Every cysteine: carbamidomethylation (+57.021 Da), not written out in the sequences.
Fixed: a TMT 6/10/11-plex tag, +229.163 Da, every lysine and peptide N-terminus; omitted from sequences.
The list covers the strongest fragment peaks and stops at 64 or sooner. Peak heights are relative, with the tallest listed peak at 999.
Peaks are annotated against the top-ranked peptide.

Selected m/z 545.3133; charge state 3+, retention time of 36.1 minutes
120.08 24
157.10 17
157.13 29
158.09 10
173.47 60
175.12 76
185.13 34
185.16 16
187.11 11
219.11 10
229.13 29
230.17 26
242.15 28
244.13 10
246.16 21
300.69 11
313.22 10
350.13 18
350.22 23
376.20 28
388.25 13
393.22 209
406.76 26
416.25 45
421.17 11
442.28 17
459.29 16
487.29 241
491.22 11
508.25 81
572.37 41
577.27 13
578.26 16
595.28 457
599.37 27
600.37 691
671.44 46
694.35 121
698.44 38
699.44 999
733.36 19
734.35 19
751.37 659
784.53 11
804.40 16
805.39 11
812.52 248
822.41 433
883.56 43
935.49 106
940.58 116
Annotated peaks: [(175.12, "y1 +R"), (246.16, "y2 +A"), (393.22, "y3 +F"), (508.25, "y4 +D"), (595.28, "y5 +S"), (694.35, "y6 +V"), (751.37, "y7 +G"), (822.41, "y8 +A"), (935.49, "y9 +L"), (416.25, "b1 +W"), (487.29, "b2 +A"), (600.37, "b3 +L"), (699.44, "b4 +V"), (812.52, "b5 +L"), (883.56, "b6 +A"), (940.58, "b7 +G"), (158.09, "y1-17"), (229.13, "y2-17"), (491.22, "y4-17"), (577.27, "y5-18"), (578.26, "y5-17"), (733.36, "y7-18"), (734.35, "y7-17"), (804.40, "y8-18"), (388.25, "a1"), (459.29, "a2"), (572.37, "a3"), (671.44, "a4"), (784.53, "a5"), (157.10, "internal GV"), (157.13, "internal AL-28"), (185.13, "internal AL"), (187.11, "internal VS"), (219.11, "internal FA"), (242.15, "internal LAG"), (244.13, "internal GVS"), (350.13, "internal SDF"), (421.17, "internal SDFA"), (120.08, "Imm-F"), (230.17, "whole tag")]
Peptide matches:
* WALVLAGVSDFAR, probability 0.99
PTMs: only the fixed ones; Formula: C74[13C]4H121N18[15N]O19; Calculated monoisotopic mass: 1632.9191 Da; Precursor mass error: -0.6 ppm; Cleavages seen: 12 of 12; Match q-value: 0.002; Protein: Mitochondrial pyruvate carrier (CTHT_0014330, G0S1P4); Protein's organism: Chaetomium thermophilum; Observed mass: 1632.918 Da

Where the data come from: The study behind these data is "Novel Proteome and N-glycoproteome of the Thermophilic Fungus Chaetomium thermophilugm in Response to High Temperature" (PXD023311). The sample under study is from Thermochaetoides thermophila. Experimental condition: strain: CGMCC 3.17990; material: mycelium; medium: CCM medium; time: 3 days growth; temperature: 30, 50 and 55 °C mixed in one TMT set; fraction: 17. enzyme=trypsin. Fragment spectra were generated by HCD and measured on Q Exactive Plus.